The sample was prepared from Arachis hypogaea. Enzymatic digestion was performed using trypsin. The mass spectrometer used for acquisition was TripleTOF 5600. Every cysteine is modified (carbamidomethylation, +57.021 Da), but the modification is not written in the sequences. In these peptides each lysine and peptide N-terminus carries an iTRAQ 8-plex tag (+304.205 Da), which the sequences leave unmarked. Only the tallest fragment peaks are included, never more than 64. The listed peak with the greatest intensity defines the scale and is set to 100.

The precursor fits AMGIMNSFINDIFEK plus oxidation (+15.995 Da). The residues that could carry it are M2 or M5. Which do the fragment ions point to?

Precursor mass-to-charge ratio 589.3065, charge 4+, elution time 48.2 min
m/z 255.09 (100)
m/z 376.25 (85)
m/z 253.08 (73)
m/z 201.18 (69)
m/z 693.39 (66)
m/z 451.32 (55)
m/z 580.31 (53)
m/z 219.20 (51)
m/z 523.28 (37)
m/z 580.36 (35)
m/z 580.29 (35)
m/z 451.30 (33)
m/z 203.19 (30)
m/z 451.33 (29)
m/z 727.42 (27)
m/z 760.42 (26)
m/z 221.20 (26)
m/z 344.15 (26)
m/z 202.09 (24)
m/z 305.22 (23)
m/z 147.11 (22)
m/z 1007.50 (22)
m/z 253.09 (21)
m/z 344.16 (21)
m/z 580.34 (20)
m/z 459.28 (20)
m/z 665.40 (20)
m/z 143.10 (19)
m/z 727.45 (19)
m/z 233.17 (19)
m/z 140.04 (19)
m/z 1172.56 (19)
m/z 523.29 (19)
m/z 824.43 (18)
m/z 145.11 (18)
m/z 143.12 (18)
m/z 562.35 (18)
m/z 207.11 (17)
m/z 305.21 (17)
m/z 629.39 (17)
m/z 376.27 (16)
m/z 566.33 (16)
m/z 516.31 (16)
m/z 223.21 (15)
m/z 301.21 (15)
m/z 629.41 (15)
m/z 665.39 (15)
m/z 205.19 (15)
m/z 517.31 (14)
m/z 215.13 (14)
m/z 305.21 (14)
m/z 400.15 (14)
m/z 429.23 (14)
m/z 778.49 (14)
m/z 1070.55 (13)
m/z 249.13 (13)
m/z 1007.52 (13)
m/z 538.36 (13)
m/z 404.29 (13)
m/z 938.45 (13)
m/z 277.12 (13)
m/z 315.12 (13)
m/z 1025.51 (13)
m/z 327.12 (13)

Site: M2. Peptide: AM[+15.9949]GIMNSFINDIFEK. Checked against b2 at 523.28, b3 at 580.31 and b4 at 693.39: M2 fits, no fit for M5.

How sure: very strong
Matched peaks: cleaved tag (305.21), b1 (376.25), y1 (451.32), b2-CH4SO (459.28), b2 (523.28), y2-H2O (562.35), b3 (580.31), y2 (580.36), b4-CH4SO (629.39), a4 (665.39), b4 (693.39), y3 (727.42), b5 (824.43), b7-H2O (1007.50), b7 (1025.51), b8 (1172.56)